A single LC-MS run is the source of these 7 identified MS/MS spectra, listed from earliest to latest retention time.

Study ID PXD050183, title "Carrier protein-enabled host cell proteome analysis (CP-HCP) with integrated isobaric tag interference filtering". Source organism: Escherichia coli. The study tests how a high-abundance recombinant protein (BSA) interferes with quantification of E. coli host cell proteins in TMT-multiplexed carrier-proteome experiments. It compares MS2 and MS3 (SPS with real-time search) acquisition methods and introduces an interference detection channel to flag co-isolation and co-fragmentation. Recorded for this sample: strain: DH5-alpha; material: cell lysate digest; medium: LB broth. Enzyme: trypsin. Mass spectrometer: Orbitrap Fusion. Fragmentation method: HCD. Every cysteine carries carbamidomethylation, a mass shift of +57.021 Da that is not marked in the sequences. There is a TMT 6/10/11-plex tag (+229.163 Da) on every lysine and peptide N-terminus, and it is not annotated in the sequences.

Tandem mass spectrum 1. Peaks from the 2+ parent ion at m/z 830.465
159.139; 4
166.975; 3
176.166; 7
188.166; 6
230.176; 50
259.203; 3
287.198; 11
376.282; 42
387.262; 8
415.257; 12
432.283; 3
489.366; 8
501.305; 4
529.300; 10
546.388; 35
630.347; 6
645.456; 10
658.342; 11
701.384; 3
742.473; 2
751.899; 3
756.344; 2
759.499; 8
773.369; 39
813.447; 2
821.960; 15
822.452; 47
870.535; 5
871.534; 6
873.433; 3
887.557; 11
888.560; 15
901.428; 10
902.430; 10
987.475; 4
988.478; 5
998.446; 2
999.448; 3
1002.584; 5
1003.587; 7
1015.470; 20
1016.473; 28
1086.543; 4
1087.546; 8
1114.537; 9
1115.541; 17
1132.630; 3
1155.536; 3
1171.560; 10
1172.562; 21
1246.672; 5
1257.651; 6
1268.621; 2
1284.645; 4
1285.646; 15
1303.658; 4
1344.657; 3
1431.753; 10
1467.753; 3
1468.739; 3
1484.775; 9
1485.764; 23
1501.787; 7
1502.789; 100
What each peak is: 376.282: y1 +K; 489.366: y2 +I; 546.388: y3 +G; 645.456: y4 +V; 759.499: y5 +N; 887.557: y6 +Q; 1002.584: y7 +D; 287.198: b1 +G; 415.257: b2 +Q; 529.300: b3 +N; 658.342: b4 +E; 773.369: b5 +D; 901.428: b6 +Q; 1015.470: b7 +N; 1114.537: b8 +V; 1171.560: b9 +G; 1284.645: b10 +I; 742.473: y5-NH3; 870.535: y6-NH3; 756.344: b5-NH3; 998.446: b7-NH3; 259.203: a1; 387.262: a2; 501.305: a3; 630.347: a4; 873.433: a6; 987.475: a7; 1086.543: a8; 821.960: prec-NH3++; 902.430: b6 13C; 999.448: b7-NH3 13C
Sequence: GQNEDQNVGIK
Est. probability: 99%
PTMs: only the fixed ones
From protein: Chaperonin GroEL (groEL, P0A6F7)

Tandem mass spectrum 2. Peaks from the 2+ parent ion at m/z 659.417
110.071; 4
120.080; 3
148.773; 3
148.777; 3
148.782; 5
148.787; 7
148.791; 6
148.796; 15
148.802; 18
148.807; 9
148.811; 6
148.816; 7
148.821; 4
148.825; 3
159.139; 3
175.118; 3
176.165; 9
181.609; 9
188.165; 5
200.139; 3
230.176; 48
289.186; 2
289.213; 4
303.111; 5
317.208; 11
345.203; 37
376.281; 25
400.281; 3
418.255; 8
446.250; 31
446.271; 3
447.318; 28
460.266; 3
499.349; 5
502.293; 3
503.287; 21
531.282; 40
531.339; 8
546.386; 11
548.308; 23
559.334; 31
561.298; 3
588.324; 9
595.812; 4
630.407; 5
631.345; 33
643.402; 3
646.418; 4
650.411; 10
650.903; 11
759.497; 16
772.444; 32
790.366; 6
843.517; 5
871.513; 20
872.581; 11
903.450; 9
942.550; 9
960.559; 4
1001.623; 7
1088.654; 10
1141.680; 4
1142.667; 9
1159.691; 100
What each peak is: 376.281: y1 +K; 447.318: y2 +A; 546.386: y3 +V; 759.497: y5 +VN; 872.581: y6 +L; 1001.623: y7 +E; 317.208: b1 +S; 446.250: b2 +E; 559.334: b3 +L; 772.444: b5 +VN; 871.513: b6 +V; 942.550: b7 +A; 643.402: y4-NH3; 289.213: a1; 418.255: a2; 531.339: a3; 843.517: a6; 650.411: prec-H2O++; 650.903: prec-NH3++
Sequence: SELVNVAK
Est. probability: 98%
PTMs: only the fixed ones
From protein: Trigger factor (tig, P0A851)

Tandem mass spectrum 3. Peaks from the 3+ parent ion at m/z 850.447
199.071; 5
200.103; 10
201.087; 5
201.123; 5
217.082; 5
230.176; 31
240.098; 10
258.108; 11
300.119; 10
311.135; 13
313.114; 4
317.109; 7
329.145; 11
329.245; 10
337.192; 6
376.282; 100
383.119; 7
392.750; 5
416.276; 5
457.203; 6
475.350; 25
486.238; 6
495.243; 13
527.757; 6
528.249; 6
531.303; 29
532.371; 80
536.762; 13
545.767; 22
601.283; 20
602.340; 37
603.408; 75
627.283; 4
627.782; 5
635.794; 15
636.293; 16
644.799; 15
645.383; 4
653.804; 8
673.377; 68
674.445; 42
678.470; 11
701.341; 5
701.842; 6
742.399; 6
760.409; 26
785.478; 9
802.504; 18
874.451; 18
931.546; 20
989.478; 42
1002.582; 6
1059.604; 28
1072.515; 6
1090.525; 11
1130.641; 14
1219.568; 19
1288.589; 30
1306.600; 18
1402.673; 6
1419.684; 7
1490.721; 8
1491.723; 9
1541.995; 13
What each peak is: 376.282: y1 +K; 475.350: y2 +V; 532.371: y3 +G; 603.408: y4 +A; 674.445: y5 +A; 802.504: y6 +Q; 931.546: y7 +E; 1002.582: y8 +A; 1059.604: y9 +G; 1130.641: y10 +A; 329.245: b1 +V; 416.276: b2 +S; 531.303: b3 +D; 602.340: b4 +A; 673.377: b5 +A; 760.409: b6 +S; 874.451: b7 +N; 989.478: b8 +D; 1090.525: b9 +T; 1219.568: b10 +E; 1306.600: b11 +S; 1419.684: b12 +L; 1490.721: b13 +A; 785.478: y6-NH3; 742.399: b6-H2O; 1072.515: b9-H2O; 1288.589: b11-H2O; 1402.673: b12-NH3; 645.383: a5; 199.071: internal DT-H2O; 200.103: internal QA; 201.087: internal AE; 201.123: internal SL; 217.082: internal DT; 240.098: internal EQ-H2O; 258.108: internal EQ; 311.135: internal AEQ-H2O; 317.109: internal SND; 329.145: internal AEQ; 1491.723: b13 13C
Sequence: VSDAASNDTESLAGAEQAAGVK
Est. probability: 99%
PTMs: only the fixed ones
From protein: Periplasmic chaperone PpiD (ppiD, P0ADY1)

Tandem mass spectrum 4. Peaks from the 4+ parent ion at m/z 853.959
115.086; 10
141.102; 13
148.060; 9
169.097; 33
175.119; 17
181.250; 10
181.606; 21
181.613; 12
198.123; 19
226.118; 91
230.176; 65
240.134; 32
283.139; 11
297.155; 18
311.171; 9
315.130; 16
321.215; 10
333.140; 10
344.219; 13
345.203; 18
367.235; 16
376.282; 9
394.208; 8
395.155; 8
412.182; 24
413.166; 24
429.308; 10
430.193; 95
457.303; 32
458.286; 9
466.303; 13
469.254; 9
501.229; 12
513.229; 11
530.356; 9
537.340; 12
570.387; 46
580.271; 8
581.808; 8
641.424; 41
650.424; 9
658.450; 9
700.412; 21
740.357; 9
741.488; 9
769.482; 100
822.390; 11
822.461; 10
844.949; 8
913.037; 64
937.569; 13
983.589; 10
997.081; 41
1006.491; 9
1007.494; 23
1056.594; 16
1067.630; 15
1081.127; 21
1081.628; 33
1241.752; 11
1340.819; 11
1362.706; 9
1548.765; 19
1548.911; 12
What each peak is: 148.060: y1 +E; 333.140: y3 +QG; 430.193: y4 +P; 501.229: y5 +A; 740.357: y8 +PAA; 344.219: b1 +N; 457.303: b2 +L; 570.387: b3 +L; 641.424: b4 +A; 769.482: b5 +Q; 937.569: b7 +PA; 913.037: b14++; 997.081: b16++ +PA; 1081.127: b18++ +PA; 315.130: y3-H2O; 412.182: y4-H2O; 413.166: y4-NH3; 429.308: a2; 741.488: a5; 141.102: internal PA-CO; 169.097: internal PA; 198.123: internal QP-CO; 226.118: internal QP; 240.134: internal PAA; 283.139: internal PQG; 297.155: internal AQP; 311.171: internal PAAA; 394.208: internal PAPQ; 513.229: internal PQADT; 580.271: internal PAPQAD; 1081.628: b18++ 13C
Sequence: NLLAQPAAGTTEAKPAPAPQADTPAAAPQGE
Est. probability: 90%
PTMs: only the fixed ones
From protein: Protein HemX (hemX, P09127)

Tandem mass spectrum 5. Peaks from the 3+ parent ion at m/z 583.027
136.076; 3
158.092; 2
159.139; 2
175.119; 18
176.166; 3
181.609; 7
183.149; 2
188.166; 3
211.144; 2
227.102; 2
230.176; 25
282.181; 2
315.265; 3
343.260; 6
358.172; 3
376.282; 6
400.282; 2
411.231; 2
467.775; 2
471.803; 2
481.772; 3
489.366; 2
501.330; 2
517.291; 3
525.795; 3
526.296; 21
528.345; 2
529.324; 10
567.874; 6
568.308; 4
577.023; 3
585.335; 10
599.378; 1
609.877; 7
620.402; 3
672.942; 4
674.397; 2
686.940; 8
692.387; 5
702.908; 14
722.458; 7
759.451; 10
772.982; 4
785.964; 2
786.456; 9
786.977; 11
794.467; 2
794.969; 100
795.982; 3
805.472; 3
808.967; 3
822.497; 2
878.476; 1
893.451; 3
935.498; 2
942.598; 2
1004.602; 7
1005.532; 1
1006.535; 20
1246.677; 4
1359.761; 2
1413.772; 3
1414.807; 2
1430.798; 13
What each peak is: 175.119: y1 +R; 585.335: y5; 942.598: y6 +K; 471.803: y6++; 528.345: y7++ +L; 609.877: y8++ +Y; 674.397: y9++ +E; 702.908: y10++ +G; 343.260: b1 +L; 400.282: b2 +G; 529.324: b3 +E; 692.387: b4 +Y; 805.472: b5 +L; 686.940: b8++ +KPL; 722.458: b9++ +A; 786.977: b10++ +E; 158.092: y1-NH3; 358.172: y3-NH3; 568.308: y5-NH3; 315.265: a1; 501.330: a3; 577.023: prec-H2O+++; 282.181: internal PLA; 136.076: Y immonium
Sequence: LGEYLKPLAER
Est. probability: 99%
PTMs: only the fixed ones
From protein: Glycerol dehydrogenase (gldA, P0A9S5)

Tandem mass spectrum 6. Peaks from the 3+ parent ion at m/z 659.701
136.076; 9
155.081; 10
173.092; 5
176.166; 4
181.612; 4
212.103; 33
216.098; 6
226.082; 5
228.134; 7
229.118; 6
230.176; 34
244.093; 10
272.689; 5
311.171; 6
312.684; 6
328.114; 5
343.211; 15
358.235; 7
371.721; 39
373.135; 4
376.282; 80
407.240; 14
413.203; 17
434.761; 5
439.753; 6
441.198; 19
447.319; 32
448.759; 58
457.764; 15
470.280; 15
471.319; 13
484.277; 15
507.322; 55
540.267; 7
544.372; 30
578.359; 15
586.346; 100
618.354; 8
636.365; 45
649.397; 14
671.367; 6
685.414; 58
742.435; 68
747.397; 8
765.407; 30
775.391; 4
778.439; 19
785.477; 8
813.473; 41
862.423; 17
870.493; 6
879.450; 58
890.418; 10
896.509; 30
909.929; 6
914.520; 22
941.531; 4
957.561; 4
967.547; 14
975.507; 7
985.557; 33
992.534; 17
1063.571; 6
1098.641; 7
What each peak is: 376.282: y1 +K; 507.322: y2 +M; 636.365: y3 +E; 765.407: y4 +E; 879.450: y5 +N; 992.534: y6 +I; 1063.571: y7 +A; 358.235: b2 +GA; 471.319: b3 +L; 586.346: b4 +D; 685.414: b5 +V; 742.435: b6 +G; 813.473: b7 +A; 914.520: b8 +T; 985.557: b9 +A; 1098.641: b10 +I; 618.354: y3-H2O; 747.397: y4-H2O; 862.423: y5-NH3; 975.507: y6-NH3; 896.509: b8-H2O; 967.547: b9-H2O; 785.477: a7; 957.561: a9; 155.081: internal AT-H2O; 173.092: internal AT; 216.098: internal NE-CO; 226.082: internal NE-H2O; 228.134: internal IN; 229.118: internal LD; 244.093: internal NE; 373.135: internal NEE
Sequence: GALDVGATAINEEMK
Est. probability: 99%
PTMs: only the fixed ones
From protein: NADP-dependent malic enzyme (maeB, P76558)

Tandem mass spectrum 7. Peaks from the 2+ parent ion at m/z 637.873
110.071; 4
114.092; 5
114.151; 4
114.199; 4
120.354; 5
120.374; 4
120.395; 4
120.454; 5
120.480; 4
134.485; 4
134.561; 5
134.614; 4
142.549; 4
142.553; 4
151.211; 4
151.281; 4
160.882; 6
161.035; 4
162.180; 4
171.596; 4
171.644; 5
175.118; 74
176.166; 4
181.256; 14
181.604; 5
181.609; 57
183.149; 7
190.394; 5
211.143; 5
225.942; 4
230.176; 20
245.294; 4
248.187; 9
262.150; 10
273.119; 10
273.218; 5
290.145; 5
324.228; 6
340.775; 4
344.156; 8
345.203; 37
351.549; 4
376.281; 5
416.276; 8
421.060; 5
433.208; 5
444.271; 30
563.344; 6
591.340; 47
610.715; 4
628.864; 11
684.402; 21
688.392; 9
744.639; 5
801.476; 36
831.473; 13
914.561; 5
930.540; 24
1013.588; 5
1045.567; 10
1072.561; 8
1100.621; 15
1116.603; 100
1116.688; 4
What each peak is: 175.118: y1 +R; 290.145: y2 +D; 684.402: y6; 831.473: y7 +F; 930.540: y8 +V; 345.203: b1 +D; 444.271: b2 +V; 591.340: b3 +F; 688.392: b4 +P; 801.476: b5 +I; 914.561: b6 +I; 1100.621: b8 +AD; 273.119: y2-NH3; 344.156: y3-NH3; 416.276: a2; 563.344: a3; 628.864: prec-H2O++; 183.149: internal PI-CO; 211.143: internal PI; 324.228: internal PII
Sequence: DVFPIIADR
Est. probability: 99%
PTMs: only the fixed ones
From protein: N5-carboxyaminoimidazole ribonucleotide synthase (purK, P09029)